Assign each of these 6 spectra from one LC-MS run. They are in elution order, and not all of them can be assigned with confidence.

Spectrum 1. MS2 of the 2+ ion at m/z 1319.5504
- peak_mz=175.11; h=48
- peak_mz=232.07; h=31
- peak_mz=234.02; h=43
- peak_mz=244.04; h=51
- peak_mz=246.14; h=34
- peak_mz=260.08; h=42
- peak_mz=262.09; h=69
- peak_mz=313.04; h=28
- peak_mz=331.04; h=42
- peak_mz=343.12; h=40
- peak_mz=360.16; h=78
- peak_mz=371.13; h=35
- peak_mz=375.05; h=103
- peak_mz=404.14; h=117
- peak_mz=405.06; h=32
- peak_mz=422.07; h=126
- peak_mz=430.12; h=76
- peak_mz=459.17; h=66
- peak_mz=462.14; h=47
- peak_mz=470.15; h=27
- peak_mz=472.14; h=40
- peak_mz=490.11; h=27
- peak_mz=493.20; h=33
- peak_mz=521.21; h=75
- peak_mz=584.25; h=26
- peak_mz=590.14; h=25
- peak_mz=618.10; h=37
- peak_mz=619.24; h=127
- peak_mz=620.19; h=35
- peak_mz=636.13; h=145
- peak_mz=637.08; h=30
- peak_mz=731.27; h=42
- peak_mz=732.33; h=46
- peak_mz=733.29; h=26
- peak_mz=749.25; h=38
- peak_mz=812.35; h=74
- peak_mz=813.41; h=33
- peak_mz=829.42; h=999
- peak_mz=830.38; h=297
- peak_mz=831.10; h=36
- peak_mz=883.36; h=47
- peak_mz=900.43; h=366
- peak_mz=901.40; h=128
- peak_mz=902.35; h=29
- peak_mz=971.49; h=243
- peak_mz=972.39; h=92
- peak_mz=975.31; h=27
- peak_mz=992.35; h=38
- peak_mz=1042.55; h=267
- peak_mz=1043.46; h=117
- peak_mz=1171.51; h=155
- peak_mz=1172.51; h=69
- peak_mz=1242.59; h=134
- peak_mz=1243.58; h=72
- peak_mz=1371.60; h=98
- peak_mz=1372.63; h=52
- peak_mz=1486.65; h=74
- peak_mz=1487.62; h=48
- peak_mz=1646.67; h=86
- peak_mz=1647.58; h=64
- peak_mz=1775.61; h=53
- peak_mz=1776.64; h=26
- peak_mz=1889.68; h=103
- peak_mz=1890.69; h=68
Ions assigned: 246.14 y(2) +AR | 360.16 y(3) +N | 459.17 y(4) +V | 619.24 y(5) +C[Carbamidomethyl] | 732.33 y(6) +L | 829.42 y(7) +P | 900.43 y(8) +A | 971.49 y(9) +A | 1042.55 y(10) +A | 1171.51 y(11) +E | 1242.59 y(12) +A | 1371.60 y(13) +E | 1486.65 y(14) +D | 1646.67 y(15) +C[Carbamidomethyl] | 1775.61 y(16) +E | 262.09 b(2) +[Carbamyl]-MS | 422.07 b(3) +C[Carbamidomethyl] | 521.21 b(4) +V | 636.13 b(5) +D | 749.25 b(6) +I | 992.35 b(8) +NE | 343.12 y(3)-NH3 | 812.35 y(7)-NH3 | 883.36 y(8)-NH3 | 244.04 b(2)-H2O | 404.14 b(3)-H2O | 618.10 b(5)-H2O | 731.27 b(6)-H2O | 975.31 b(8)-NH3 | 234.02 a(2) | 493.20 a(4) | 1889.68 y(17) or b(17)-NH3 | 620.19 y(5) M+1 | 637.08 b(5) M+1 | 733.29 y(6) M+1 | 813.41 y(7)-NH3 M+1 | 830.38 y(7) M+1 | 901.40 y(8) M+1 | 972.39 y(9) M+1 | 1043.46 y(10) M+1 | 1172.51 y(11) M+1 | 1243.58 y(12) M+1 | 1372.63 y(13) M+1 | 1487.62 y(14) M+1 | 1647.58 y(15) M+1 | 1776.64 y(16) M+1
Candidate: [Carbamyl]-MSC[Carbamidomethyl]VDINEC[Carbamidomethyl]DEAEAAAPLC[Carbamidomethyl]VNAR
ID confidence: 0.85
Alternative assignments: none of these [0.15]
PTMs: carbamylation on the N-terminus, carbamidomethylation on C3, carbamidomethylation on C9 and carbamidomethylation on C19
Calculated monoisotopic mass: 2637.0928 Da
Precursor error: -2.5 ppm
Explained intensity: 87%

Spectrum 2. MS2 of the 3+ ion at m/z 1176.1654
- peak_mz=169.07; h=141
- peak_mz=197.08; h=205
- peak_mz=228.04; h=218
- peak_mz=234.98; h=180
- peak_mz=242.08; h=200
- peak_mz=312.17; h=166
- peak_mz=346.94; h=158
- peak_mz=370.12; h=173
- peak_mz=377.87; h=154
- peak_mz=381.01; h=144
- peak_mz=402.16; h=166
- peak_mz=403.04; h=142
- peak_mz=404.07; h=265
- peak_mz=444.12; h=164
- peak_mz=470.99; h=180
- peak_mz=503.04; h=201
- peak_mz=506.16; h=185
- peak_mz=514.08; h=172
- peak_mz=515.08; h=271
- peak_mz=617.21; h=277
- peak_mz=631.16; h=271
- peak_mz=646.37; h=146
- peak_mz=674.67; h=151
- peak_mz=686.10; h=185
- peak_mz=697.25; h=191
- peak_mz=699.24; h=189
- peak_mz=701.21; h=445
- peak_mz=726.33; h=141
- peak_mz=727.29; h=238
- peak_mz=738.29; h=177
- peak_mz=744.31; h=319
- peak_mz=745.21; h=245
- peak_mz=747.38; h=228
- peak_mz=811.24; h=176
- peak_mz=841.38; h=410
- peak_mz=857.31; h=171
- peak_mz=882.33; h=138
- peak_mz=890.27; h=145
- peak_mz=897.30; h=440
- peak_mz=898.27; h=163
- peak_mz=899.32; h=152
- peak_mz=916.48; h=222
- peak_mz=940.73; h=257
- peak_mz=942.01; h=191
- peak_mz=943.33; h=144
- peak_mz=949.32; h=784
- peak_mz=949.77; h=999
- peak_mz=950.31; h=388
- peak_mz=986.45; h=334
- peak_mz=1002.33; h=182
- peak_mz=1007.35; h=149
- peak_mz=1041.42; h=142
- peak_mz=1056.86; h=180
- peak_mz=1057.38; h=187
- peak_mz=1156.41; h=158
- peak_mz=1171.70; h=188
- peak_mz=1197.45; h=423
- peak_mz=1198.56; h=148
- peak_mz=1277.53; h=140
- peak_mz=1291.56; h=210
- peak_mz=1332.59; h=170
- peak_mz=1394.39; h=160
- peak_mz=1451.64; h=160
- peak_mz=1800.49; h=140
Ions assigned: 506.16 y(6) | 841.38 y(9) +PHT | 1197.45 y(12) +PVC[Carbamidomethyl] | 949.77 y(18)++ | 242.08 b(2) +IQ | 402.16 b(3) +C[Carbamidomethyl] | 857.31 b(7) | 986.45 b(8) +E | 1332.59 b(11) +C[Carbamidomethyl]AD | 1156.41 b(20)-H2O++ | 1451.64 b(25)-H2O++ | 617.21 a(5) | 726.33 b(6)-H2O or y(8)-H2O | 727.29 b(6)-NH3 or y(8)-NH3 | 744.31 y(8) or b(6) | 1198.56 y(12) M+1
Candidate: IQC[Carbamidomethyl]QDVLEC[Carbamidomethyl]ADPVTPPGEC[Carbamidomethyl]C[Carbamidomethyl]PVC[Carbamidomethyl]PHTTGGGNT
ID confidence: 0.90
PTMs: carbamidomethylation on C3, carbamidomethylation on C9, carbamidomethylation on C19, carbamidomethylation on C20 and carbamidomethylation on C23
Calculated monoisotopic mass: 3525.4727 Da
Precursor error: +0.5 ppm
Explained intensity: 31%

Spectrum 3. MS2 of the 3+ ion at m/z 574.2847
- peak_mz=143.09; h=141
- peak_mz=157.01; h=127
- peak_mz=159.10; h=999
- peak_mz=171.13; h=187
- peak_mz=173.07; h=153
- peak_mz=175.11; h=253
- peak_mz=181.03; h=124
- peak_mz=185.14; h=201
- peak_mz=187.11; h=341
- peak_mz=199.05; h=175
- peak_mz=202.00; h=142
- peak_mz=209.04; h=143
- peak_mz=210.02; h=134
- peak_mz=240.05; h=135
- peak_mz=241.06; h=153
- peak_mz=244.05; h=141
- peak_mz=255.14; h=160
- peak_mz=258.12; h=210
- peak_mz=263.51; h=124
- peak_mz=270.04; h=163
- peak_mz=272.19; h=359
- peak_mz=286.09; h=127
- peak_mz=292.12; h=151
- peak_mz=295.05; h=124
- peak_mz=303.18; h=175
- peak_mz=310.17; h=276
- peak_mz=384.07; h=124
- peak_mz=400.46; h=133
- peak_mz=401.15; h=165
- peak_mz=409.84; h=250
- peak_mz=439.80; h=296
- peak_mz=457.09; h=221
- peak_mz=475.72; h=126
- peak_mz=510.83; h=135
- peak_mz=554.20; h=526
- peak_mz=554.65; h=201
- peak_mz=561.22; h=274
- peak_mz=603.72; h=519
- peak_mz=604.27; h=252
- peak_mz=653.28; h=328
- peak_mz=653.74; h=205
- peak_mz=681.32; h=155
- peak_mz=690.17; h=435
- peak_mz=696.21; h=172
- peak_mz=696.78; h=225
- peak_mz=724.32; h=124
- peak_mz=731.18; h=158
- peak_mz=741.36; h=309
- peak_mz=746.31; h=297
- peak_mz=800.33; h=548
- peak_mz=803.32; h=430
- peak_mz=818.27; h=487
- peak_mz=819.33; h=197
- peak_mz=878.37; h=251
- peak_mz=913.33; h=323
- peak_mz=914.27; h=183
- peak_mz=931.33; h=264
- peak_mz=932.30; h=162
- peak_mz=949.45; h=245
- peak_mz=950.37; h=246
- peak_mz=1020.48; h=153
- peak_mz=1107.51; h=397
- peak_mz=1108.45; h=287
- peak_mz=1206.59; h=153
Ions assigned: 175.11 y(1) +R | 272.19 y(2) +P | 401.15 y(3) +E | 561.22 y(4) +C[Carbamidomethyl] | 690.17 y(5) +E | 803.32 y(6) +L | 950.37 y(7) +F | 475.72 y(7)++ | 554.65 y(9)++ +SA | 270.04 b(3) +VLG | 157.01 y(1)-H2O | 255.14 y(2)-NH3 | 681.32 b(8)-H2O | 185.14 a(2)
Candidate: VLGVEGGSAFLEC[Carbamidomethyl]EPR isolated at M+1
ID confidence: 0.99
PTMs: carbamidomethylation on C13
Calculated monoisotopic mass: 1718.8298 Da
Explained intensity: 21%

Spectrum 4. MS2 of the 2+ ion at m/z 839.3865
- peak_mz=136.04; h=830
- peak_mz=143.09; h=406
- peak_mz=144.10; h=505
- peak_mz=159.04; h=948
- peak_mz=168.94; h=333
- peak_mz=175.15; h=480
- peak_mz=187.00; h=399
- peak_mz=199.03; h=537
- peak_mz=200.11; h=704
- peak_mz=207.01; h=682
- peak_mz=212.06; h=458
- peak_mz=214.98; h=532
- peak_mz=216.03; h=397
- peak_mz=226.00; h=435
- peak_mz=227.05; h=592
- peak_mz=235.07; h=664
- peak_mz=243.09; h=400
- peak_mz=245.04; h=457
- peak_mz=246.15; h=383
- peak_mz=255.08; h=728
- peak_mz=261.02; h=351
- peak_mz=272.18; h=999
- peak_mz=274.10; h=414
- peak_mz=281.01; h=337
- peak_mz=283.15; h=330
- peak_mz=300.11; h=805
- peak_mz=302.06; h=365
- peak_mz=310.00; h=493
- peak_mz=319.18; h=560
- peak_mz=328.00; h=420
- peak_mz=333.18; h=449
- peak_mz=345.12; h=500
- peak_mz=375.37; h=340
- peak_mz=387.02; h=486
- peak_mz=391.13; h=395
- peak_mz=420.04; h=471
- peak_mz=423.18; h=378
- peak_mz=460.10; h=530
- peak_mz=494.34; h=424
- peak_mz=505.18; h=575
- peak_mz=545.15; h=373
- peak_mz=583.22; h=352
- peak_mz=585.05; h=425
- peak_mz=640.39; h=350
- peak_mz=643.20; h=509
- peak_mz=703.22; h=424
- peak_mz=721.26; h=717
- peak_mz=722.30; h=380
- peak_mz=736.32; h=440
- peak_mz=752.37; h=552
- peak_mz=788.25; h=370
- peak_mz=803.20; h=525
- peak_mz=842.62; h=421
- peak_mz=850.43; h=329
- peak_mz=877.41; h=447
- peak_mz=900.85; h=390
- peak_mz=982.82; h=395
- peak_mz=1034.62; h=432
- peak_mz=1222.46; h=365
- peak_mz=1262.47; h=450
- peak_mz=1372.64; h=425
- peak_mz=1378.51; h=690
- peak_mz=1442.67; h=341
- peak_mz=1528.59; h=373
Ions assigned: 319.18 y(3) +GDK | 505.18 y(4) +W | 721.26 y(6) +TD | 1222.46 y(10) | 640.39 y(11)++ +G | 1378.51 y(12) +V | 300.11 b(2) +WL | 272.18 a(2) | 722.30 y(6) M+1
Candidate: WLVGNSWNTDWGDK
ID confidence: 0.85
Alternative assignments: none of these [0.15]
PTMs: none
Calculated monoisotopic mass: 1676.7583 Da
Precursor error: +0.1 ppm
Explained intensity: 18%

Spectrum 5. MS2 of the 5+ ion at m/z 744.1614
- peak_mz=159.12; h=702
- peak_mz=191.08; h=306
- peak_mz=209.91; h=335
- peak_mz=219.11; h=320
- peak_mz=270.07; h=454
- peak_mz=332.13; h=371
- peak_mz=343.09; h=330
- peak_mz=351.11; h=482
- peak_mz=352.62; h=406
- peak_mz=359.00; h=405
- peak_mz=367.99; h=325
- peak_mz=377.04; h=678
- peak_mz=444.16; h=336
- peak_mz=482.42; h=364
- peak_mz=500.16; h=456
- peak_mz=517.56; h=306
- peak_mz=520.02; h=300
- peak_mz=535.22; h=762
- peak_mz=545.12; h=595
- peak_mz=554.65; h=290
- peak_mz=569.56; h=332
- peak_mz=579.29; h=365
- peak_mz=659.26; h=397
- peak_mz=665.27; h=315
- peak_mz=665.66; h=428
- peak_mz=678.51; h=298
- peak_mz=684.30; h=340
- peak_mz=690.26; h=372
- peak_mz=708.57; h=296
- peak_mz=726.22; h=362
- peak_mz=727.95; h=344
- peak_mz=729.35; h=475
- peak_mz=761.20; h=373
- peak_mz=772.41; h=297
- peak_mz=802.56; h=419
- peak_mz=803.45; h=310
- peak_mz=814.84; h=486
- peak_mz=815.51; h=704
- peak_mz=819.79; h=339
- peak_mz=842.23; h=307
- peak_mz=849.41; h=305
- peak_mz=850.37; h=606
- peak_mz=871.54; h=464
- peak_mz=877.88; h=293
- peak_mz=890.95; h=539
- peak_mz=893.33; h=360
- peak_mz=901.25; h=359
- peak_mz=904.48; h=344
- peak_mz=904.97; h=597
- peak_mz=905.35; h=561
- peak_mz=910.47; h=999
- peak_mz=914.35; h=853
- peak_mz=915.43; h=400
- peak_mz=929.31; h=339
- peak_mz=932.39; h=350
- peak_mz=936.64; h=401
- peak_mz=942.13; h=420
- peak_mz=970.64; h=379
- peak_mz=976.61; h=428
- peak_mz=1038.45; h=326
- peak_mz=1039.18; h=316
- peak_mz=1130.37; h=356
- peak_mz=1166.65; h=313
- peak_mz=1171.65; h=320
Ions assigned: 904.48 y(8) | 727.95 y(18)+++ | 500.16 b(4) | 684.30 b(6) +IA | 850.37 b(15)++
Candidate: ELQEIASEPDSTHVYNVAEFDLMH[Carbamidomethyl]TVVESLTR
ID confidence: 0.20
Alternative assignments: ELQEIASEPDSTHVYNVAEFDLM[Carbamidomethyl]HTVVESLTR [0.15]; none of these [0.65]
The peaks do not settle the modification site.

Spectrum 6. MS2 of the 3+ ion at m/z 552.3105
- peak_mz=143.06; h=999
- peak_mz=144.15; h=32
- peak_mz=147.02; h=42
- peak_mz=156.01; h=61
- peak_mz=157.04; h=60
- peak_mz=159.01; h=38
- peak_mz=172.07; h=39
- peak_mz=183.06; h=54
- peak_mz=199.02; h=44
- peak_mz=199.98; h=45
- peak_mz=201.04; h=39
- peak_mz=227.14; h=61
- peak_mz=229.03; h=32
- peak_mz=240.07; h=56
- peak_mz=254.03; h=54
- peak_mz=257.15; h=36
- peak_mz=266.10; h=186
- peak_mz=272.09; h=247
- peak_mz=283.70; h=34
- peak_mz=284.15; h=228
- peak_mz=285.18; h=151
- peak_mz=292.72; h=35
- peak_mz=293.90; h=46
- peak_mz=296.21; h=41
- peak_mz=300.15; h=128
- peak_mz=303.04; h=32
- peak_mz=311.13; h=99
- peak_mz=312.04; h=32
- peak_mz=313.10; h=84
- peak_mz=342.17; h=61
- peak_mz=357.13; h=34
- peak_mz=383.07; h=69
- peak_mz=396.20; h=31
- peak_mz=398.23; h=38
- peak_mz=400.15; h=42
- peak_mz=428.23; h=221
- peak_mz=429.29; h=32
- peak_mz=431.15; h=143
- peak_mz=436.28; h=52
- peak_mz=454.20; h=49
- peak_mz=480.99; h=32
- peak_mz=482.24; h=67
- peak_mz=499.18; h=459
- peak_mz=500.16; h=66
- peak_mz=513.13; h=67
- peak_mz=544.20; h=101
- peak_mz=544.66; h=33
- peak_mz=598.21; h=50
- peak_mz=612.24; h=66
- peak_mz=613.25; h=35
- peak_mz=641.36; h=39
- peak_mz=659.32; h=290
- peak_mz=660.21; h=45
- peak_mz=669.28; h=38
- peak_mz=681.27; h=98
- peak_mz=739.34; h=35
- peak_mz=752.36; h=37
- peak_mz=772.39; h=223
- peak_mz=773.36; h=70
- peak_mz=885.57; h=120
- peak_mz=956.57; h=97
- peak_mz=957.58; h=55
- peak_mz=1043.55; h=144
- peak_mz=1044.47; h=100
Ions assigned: 147.02 y(1) +K | 284.15 y(2) +H | 431.15 y(3) +F | 544.20 y(4) +L | 659.32 y(5) +D | 772.39 y(6) +I | 885.57 y(7) +L | 956.57 y(8) +A | 1043.55 y(9) +S | 300.15 b(2) +[Carbamidomethyl]-LE | 428.23 b(3) +Q | 499.18 b(4) +A | 612.24 b(5) +I | 266.10 y(2)-H2O | 641.36 y(5)-H2O | 482.24 b(4)-NH3 | 681.27 b(6)-H2O | 752.36 b(7)-H2O | 143.06 a(1) | 272.09 a(2) | 400.15 a(3) | 429.29 b(3) M+1 | 500.16 b(4) M+1 | 613.25 b(5) M+1 | 660.21 y(5) M+1 | 773.36 y(6) M+1 | 957.58 y(8) M+1 | 1044.47 y(9) M+1
Candidate: [Carbamidomethyl]-LEQAISALIDLFHK
ID confidence: 0.75
Alternative assignments: none of these [0.25]

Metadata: Protease: trypsin. The fragments were produced by HCD. Expect fragment mass errors of up to 0.5 m/z.